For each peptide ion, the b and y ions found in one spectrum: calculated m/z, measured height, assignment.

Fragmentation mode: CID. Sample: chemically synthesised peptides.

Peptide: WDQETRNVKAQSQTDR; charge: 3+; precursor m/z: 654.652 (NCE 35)
302.114	46	b2
391.194	57	y3
403.194	11	y7++
430.172	34	b3
465.707	46	b7++
467.241	126	y8++
515.241	46	b8++
516.775	34	y9++
519.252	103	y4
559.215	34	b4
573.797	34	y10++
579.289	34	b9++
606.284	585	y5
614.807	138	b10++
678.836	103	b11++
702.371	310	y12++
722.352	23	b12++
734.343	367	y6
766.892	230	y13++
786.382	23	b13++
805.380	999	y7
816.363	57	b6
830.922	471	y14++
836.906	23	b14++
888.435	436	y15++
894.419	689	b15++
930.406	69	b7
933.475	184	y8
1029.475	310	b8
1032.543	11	y9
1157.570	57	b9
1228.607	23	b10

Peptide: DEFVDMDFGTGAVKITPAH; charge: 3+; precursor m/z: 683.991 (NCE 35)
245.077	70	b2
324.167	10	y3
392.145	160	b3
418.753	20	y8++
447.264	10	y9++
491.214	100	b4
497.788	20	y10++
526.298	50	y11++
538.298	20	y5
599.833	70	y12++
606.241	40	b5
657.346	110	y13++
666.393	110	y6
722.866	170	y14++
737.281	30	b6
780.380	999	y15++
813.379	20	b15++
829.914	549	y16++
836.499	10	y8
852.308	20	b7
863.903	10	b16++
903.448	500	y17++
947.948	10	b18++
999.376	10	b8

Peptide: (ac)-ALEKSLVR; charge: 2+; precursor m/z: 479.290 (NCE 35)
175.119	270	y1
227.139	280	b2
242.642	250	b4++
274.187	150	y2
286.158	20	b5++
301.703	110	y5++
342.700	30	b6++
356.182	140	b3
366.224	90	y6++
387.271	260	y3
392.234	40	b7++
422.766	999	y7++
474.303	839	y4
484.277	30	b4
571.309	140	b5
602.398	949	y5
684.393	50	b6
731.441	460	y6
783.461	110	b7
844.525	50	y7

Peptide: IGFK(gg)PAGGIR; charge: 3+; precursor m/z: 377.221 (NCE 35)
171.113	70	b2
175.119	20	y1
201.627	60	y4++
280.663	180	b4++
285.672	999	y6++
288.203	40	y2
318.181	80	b3
329.190	260	b5++
345.224	130	y3
364.708	629	b6++
393.219	80	b7++
402.246	879	y4
406.741	90	y7++
421.730	20	b8++
473.283	280	y5
480.275	240	y8++
508.785	529	y9++
560.319	370	b4
570.336	180	y6
728.409	30	b6